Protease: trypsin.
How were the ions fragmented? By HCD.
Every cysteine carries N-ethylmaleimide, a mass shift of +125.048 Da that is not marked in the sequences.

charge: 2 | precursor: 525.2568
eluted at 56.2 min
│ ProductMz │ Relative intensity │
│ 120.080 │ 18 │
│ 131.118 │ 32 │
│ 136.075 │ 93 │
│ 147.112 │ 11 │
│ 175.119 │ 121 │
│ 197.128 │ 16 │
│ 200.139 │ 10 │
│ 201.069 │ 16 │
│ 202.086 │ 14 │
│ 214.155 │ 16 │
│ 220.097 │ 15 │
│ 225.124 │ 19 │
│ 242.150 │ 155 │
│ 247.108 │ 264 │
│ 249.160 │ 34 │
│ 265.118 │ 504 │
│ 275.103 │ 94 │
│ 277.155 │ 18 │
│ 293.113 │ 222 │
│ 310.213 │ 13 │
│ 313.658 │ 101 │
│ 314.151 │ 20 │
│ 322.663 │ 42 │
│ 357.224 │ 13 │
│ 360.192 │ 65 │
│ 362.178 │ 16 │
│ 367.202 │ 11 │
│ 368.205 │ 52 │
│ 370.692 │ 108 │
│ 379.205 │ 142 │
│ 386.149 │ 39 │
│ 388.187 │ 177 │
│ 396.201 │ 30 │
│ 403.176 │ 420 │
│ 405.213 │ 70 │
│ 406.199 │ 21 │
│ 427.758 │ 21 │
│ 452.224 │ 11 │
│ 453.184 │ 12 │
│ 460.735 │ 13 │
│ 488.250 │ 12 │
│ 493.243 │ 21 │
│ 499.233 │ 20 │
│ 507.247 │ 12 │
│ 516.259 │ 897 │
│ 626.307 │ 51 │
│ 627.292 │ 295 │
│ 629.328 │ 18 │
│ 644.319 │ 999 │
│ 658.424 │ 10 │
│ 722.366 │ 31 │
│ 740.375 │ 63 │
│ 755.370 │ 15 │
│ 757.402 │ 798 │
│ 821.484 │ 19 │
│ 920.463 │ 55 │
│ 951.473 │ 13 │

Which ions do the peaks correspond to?
imm Y	136.08
y1	175.12
int LQ-CO	214.16
int LQ	242.15
int YL-CO	249.16
a2	265.12
b2-H2O	275.10
int YL	277.16
b2	293.11
y4-NH3^2	314.15
y4^2	322.66
y5-NH3^2	370.69
y5^2	379.21
y2-NH3	386.15
b3-H2O	388.19
y2	403.18
int YLQ	405.21
b3	406.20
y6-NH3^2	452.22
y6^2	460.74
y3-NH3	499.23
y3	516.26
y4-H2O	626.31
y4-NH3	627.29
b5-H2O	629.33
y4	644.32
y5-NH3	740.38
y5	757.40
y6	920.46

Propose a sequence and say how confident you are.
EYLQICR
P(correct): 99%

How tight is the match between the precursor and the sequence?
The expected m/z is 525.2579, making the error -2.0 ppm.

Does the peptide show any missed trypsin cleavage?
The peptide contains none.